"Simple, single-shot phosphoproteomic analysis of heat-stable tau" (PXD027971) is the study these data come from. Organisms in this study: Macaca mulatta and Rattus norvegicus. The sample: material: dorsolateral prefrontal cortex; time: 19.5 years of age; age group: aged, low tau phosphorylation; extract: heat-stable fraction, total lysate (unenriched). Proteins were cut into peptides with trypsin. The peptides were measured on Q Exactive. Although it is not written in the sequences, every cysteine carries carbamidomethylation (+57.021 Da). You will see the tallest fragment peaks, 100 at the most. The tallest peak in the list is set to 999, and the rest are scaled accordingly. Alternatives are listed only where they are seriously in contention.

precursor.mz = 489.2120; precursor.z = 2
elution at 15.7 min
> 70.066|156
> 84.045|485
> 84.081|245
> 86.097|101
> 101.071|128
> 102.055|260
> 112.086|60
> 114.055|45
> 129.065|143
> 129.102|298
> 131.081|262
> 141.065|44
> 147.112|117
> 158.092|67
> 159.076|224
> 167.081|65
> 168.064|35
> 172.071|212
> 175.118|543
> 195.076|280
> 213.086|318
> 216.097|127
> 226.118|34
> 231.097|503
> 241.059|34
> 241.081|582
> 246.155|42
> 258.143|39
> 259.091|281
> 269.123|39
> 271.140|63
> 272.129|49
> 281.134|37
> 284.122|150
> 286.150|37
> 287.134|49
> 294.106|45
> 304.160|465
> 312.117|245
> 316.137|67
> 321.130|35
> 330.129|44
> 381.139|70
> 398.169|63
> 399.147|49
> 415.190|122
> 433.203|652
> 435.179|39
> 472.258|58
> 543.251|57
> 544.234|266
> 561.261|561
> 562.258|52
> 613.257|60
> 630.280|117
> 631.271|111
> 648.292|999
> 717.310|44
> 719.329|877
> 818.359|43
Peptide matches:
1) EEASQEER 99%
Calculated mass: 976.4098 Da; Precursor mass error: -0.3 ppm; Explained intensity: 74%; Bonds covered: 6 of 7; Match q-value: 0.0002
Assignments: 84.05 -> Imm-E-H2O; 101.07 -> Imm-Q; 102.06 -> a1; 112.09 -> Imm-R-NH3; 131.08 -> int AS-CO; 141.07 -> int AS-H2O; 158.09 -> y1-NH3; 159.08 -> int AS; 175.12 -> y1; 216.10 -> int SQ; 231.10 -> a2; 241.08 -> b2-H2O; 259.09 -> b2; 272.13 -> y4-H2O++; 281.13 -> y4++; 286.15 -> y2-H2O; 287.13 -> y2-NH3; 304.16 -> y2; 312.12 -> b3-H2O; 316.14 -> y5-NH3++; 330.13 -> b3; 399.15 -> b4-H2O; 415.19 -> y3-H2O; 433.20 -> y3; 543.25 -> y4-H2O; 544.23 -> y4-NH3; 561.26 -> y4; 630.28 -> y5-H2O; 631.27 -> y5-NH3; 648.29 -> y5; 719.33 -> y6